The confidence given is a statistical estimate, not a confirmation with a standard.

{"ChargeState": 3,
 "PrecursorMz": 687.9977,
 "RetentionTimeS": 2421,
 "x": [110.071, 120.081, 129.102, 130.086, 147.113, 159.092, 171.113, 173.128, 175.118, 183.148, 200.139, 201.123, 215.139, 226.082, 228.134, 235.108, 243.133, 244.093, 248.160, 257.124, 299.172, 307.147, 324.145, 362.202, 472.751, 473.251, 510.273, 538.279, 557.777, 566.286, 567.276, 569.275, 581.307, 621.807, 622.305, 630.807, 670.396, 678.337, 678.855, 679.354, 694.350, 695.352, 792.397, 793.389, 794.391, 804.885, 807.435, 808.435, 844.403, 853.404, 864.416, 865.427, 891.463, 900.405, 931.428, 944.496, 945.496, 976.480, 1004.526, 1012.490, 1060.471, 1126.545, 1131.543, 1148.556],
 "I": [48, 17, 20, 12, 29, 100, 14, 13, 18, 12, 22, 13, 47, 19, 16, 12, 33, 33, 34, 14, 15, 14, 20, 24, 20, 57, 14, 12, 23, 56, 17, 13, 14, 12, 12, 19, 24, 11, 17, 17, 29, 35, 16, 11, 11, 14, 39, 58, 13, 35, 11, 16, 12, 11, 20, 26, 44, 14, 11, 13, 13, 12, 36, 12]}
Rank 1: ENLPPLTADFAEDKDVC(+57.02)K [more likely than not]
Observed mass: 2060.971 Da
Fragment matches: y15++ at 853.40 | b2 at 244.09 | y1 at 147.11 | y1-H2O at 129.10 | b2-H2O at 226.08 | immonium F at 120.08 | y14++ at 804.89 | y2 at 307.15 | y15-H2O++ at 844.40 | y15+++ at 569.28 | y1-NH3 at 130.09

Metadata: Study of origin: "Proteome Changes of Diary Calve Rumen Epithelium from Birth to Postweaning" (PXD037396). Species sampled: Bos taurus. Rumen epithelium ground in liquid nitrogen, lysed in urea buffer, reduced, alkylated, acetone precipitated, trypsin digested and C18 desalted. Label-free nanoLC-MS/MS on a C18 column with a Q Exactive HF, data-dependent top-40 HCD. The sample: strain: Holstein; material: rumen epithelium. The enzyme used for digestion was trypsin. Mass spectrometer Q Exactive HF, fragmentation HCD.